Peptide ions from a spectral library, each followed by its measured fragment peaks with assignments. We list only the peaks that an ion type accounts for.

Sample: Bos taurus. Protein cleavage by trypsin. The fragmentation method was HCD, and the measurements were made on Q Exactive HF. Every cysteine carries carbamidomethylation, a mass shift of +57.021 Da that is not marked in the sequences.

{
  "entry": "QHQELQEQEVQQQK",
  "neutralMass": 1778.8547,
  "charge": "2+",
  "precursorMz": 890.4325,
  "mz": [129.102, 147.113, 248.114, 249.098, 257.126, 258.147, 266.125, 275.171, 376.172, 377.156, 386.204, 394.184, 403.229, 505.214, 506.198, 513.276, 514.262, 523.221, 531.287, 618.296, 619.283, 630.357, 636.308, 746.356, 747.340, 759.398, 826.404, 870.422, 875.403, 876.387, 881.430, 887.452, 893.405, 1004.443, 1016.496, 1127.528, 1132.497, 1133.483, 1144.554, 1231.576, 1232.562, 1249.589, 1257.641, 1359.629, 1360.608, 1386.684, 1497.718, 1514.742],
  "intensity": [0.23, 0.13, 0.46, 0.82, 0.18, 0.33, 0.59, 0.39, 0.11, 0.43, 0.48, 0.22, 0.21, 0.22, 0.76, 0.19, 0.31, 0.12, 0.44, 0.13, 0.34, 0.30, 0.23, 0.13, 0.27, 0.20, 0.16, 0.16, 0.14, 0.24, 1.00, 0.26, 0.13, 0.15, 0.38, 0.23, 0.21, 0.27, 0.42, 0.20, 0.28, 0.18, 0.45, 0.17, 0.16, 0.36, 0.28, 0.41],
  "assignment": ["y1-H2O", "y1", "b2-H2O", "b2-NH3", "int(QQ)", "y2-NH3", "b2", "y2", "b3-H2O", "b3-NH3", "y3-NH3", "b3", "y3", "b4-H2O", "b4-NH3", "y4-H2O", "y4-NH3", "b4", "y4", "b5-H2O", "b5-NH3", "y5", "b5", "b6-H2O", "b6-NH3", "y6", "y13++", "y7-NH3", "b7-H2O", "b7-NH3", "precursor-H2O++", "y7", "b7", "b8-NH3", "y8", "y9-NH3", "b9-H2O", "b9-NH3", "y9", "b10-H2O", "b10-NH3", "b10", "y10", "b11-H2O", "b11-NH3", "y11", "y12-NH3", "y12"]
}
Assignment confidence: 0.99

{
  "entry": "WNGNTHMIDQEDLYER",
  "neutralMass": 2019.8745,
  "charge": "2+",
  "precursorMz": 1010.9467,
  "mz": [110.071, 159.091, 175.119, 216.098, 284.102, 467.226, 580.308, 682.306, 693.279, 695.335, 710.295, 724.831, 841.344, 860.888, 909.406, 917.904, 923.883, 935.415, 952.434, 954.434, 1001.939, 1002.427, 1067.464, 1069.454, 1180.544, 1311.586, 1441.587, 1448.646, 1549.690, 1720.773],
  "intensity": [0.17, 0.16, 0.47, 0.24, 0.17, 0.17, 0.53, 0.23, 0.15, 0.19, 0.26, 0.25, 0.24, 0.30, 0.12, 0.21, 0.11, 0.19, 0.59, 0.16, 0.25, 0.88, 0.74, 0.15, 1.00, 0.99, 0.13, 0.84, 0.20, 0.14],
  "assignment": ["Imm-H", "Imm-W", "y1", "int(NT)", "b2-NH3", "y3", "y4", "a6", "b6-NH3", "y5", "b6", "y11++", "b7", "y14++", "y15-NH3++", "y15++", "b15++", "y7-NH3", "y7", "b8", "precursor-H2O++", "precursor-NH3++", "y8", "b9", "y9", "y10", "b12", "y11", "y12", "y14"]
}
Assignment confidence: 0.99

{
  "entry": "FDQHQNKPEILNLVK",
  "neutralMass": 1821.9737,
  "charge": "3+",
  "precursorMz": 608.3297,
  "mz": [110.072, 120.081, 129.103, 130.086, 147.113, 246.183, 341.218, 463.293, 473.310, 500.223, 528.230, 586.393, 619.307, 656.282, 675.844, 699.477, 724.357, 732.869, 770.319, 828.523, 898.419, 925.568],
  "intensity": [0.54, 1.00, 0.86, 0.42, 0.83, 0.32, 0.22, 0.39, 0.23, 0.20, 0.19, 0.25, 0.31, 0.24, 0.28, 0.26, 0.36, 0.36, 0.21, 0.32, 0.22, 0.85],
  "assignment": ["Imm-H", "Imm-F", "y1-H2O", "y1-NH3", "y1", "y2", "int(ILN)", "y8++", "y4", "a4", "b4", "y5", "b10++", "b5", "b11++", "y6", "b12-NH3++", "b12++", "b6", "y7", "b7", "y8"]
}
Assignment confidence: 0.99

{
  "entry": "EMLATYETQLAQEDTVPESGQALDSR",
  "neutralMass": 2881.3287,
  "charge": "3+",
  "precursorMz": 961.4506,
  "mz": [136.076, 175.119, 200.103, 233.095, 261.090, 262.151, 293.113, 356.162, 374.175, 528.247, 530.255, 561.301, 691.308, 746.377, 820.354, 833.408, 838.365, 921.401, 963.457, 1041.491, 1042.478, 1049.460, 1059.504, 1067.464, 1158.581, 1162.538, 1180.548, 1259.611, 1379.645],
  "intensity": [0.08, 0.04, 0.03, 0.04, 0.08, 0.18, 0.03, 0.04, 0.05, 0.05, 0.17, 0.03, 0.03, 0.05, 0.02, 0.14, 0.03, 0.03, 0.02, 0.03, 0.03, 0.03, 1.00, 0.04, 0.04, 0.03, 0.05, 0.03, 0.02],
  "assignment": ["Imm-Y", "y1", "int(AQ)", "a2", "b2", "y2", "int(YE)", "b3-H2O", "b3", "b5-H2O", "y10++", "y5", "b6-H2O", "y7", "b7-H2O", "y8", "b7", "b8-H2O", "y18-H2O++", "y10-H2O", "y10-NH3", "b9-H2O", "y10", "b9", "y11", "b10-H2O", "b10", "y12", "b12"]
}
Assignment confidence: 0.99

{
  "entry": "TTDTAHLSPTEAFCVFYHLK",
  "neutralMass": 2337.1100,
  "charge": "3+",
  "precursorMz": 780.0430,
  "mz": [110.071, 120.081, 130.087, 136.076, 147.113, 203.103, 251.150, 260.196, 397.254, 448.197, 560.329, 568.758, 627.268, 707.396, 740.353, 806.457, 809.373, 827.387, 966.482, 1007.480, 1059.503, 1096.522, 1113.557, 1154.535, 1184.586, 1225.573, 1372.629],
  "intensity": [0.58, 1.00, 0.22, 0.36, 0.24, 0.26, 0.37, 0.22, 0.54, 0.32, 0.32, 0.23, 0.28, 0.63, 0.46, 0.63, 0.27, 0.79, 0.81, 0.24, 0.34, 0.90, 0.50, 0.37, 0.32, 0.58, 0.22],
  "assignment": ["Imm-H", "Imm-F", "y1-NH3", "Imm-Y", "y1", "b2", "int(HL)", "y2", "y3", "int(FYH)", "y4", "b11-H2O++", "b6", "y5", "b7", "y6", "b8-H2O", "b8", "y7", "b10-H2O", "y18-H2O++", "b19++", "y8", "b11", "y9", "b12", "b13"]
}
Assignment confidence: 0.99